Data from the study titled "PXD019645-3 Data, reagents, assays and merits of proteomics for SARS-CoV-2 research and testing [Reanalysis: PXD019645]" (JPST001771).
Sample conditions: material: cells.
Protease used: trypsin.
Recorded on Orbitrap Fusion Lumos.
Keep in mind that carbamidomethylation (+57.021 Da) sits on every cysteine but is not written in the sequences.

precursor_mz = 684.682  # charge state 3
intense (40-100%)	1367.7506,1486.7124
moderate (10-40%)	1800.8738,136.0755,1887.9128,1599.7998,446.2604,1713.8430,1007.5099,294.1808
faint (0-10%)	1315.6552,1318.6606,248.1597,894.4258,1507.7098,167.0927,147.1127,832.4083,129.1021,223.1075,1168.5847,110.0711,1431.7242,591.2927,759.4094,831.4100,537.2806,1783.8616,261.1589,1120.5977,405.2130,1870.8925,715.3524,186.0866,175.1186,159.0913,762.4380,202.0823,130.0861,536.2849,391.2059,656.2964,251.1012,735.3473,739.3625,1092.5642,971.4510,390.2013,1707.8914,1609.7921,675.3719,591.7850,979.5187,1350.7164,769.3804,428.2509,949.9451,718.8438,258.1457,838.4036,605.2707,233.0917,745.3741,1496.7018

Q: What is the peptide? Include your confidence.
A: GQWFHISDTHVQAVPTTK (0.99)

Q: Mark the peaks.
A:
- y1, 147.1127
- y2, 248.1597
- y4, 446.2604
- b2, 186.0866
- b5, 656.2964
- b6, 769.3804
- b8, 971.4510
- b10 2+, 605.2707
- b12 2+, 718.8438
- b13, 1507.7098
- y1-H2O, 129.1021
- y1-NH3, 130.0861
- y4-H2O, 428.2509
- b7-H2O, 838.4036
- b16-NH3 2+, 894.4258
- b17-H2O, 1887.9128
- H immonium, 110.0711
- W immonium, 159.0913

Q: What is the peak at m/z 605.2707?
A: The signal at m/z 605.2707 is annotated b10 2+: the first 10 residues (GQWFHISDTH), charge 2+.

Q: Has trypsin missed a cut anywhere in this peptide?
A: No missed cleavages.

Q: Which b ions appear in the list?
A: b2, b5, b6, b8, b10, b12 and b13.